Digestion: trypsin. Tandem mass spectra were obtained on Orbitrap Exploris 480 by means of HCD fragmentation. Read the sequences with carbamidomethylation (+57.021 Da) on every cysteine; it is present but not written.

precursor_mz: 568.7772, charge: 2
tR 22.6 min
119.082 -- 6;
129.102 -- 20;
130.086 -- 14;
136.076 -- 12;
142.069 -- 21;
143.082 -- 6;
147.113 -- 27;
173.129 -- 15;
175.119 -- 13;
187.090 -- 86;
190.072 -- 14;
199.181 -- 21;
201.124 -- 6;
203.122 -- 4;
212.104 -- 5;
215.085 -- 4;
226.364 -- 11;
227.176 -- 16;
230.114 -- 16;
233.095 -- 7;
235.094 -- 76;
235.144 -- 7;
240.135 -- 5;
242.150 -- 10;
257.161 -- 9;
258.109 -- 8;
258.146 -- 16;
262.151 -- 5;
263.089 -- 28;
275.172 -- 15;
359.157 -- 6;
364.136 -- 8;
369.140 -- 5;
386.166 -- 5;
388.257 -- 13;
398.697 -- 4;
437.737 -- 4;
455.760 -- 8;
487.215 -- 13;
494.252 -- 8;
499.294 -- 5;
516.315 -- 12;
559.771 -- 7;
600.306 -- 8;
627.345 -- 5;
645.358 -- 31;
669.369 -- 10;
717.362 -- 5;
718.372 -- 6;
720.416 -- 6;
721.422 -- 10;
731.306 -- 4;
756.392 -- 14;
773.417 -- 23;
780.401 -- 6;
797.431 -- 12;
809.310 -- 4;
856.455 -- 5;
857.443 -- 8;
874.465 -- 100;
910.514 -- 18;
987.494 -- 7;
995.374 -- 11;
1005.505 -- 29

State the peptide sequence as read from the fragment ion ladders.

Charge 2+ and m/z 568.7772 put the neutral mass of the precursor at 1135.540 Da.

For the y series, read from the C-terminus and start from water plus a proton (19.018):
y1 147.113: +128.095 = K
y2 275.172: +128.059 = Q
y3 388.257: +113.085 = L/I
y4 516.315: +128.058 = Q
y5 645.358: +129.043 = E
y6 773.417: +128.059 = Q
y7 874.465: +101.048 = T
y8 1005.505: +131.040 = M
Difference between MH+ and the last y ion: 131.04 = M

b fragments, read from the N-terminus, starting with one proton (1.007):
b2 263.089: +262.082 = possibly D + F, or D + M(+15.99), or M + M
b3 364.136: +101.047 = T

Peptide match MMTQEQIQK; calc. mass 1135.537 Da. The mass differences alone cannot distinguish L from I.

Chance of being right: 0.99
Peak labels: y7 at 874.465; a2 at 235.094; y5 at 645.358; y8 at 1005.505; b2 at 263.089; y1 at 147.113; y6 at 773.417; y1-H2O at 129.102; y2-NH3 at 258.146; internal TQ at 230.114; y2 at 275.172; y1-NH3 at 130.086; y6-NH3 at 756.392; y3 at 388.257; internal TQEQ at 487.215; y4 at 516.315; internal QI at 242.150; y2-H2O at 257.161; y7-NH3 at 857.443; y8-H2O 2+ at 494.252; internal QE at 258.109; b3 at 364.136; y8-H2O at 987.494; precursor-H2O 2+ at 559.771; internal MT at 233.095; internal TQE at 359.157; y7-H2O at 856.455; y5-H2O at 627.345; internal TQ-H2O at 212.104; internal QEQ at 386.166; y7 2+ at 437.737; internal MT-H2O at 215.085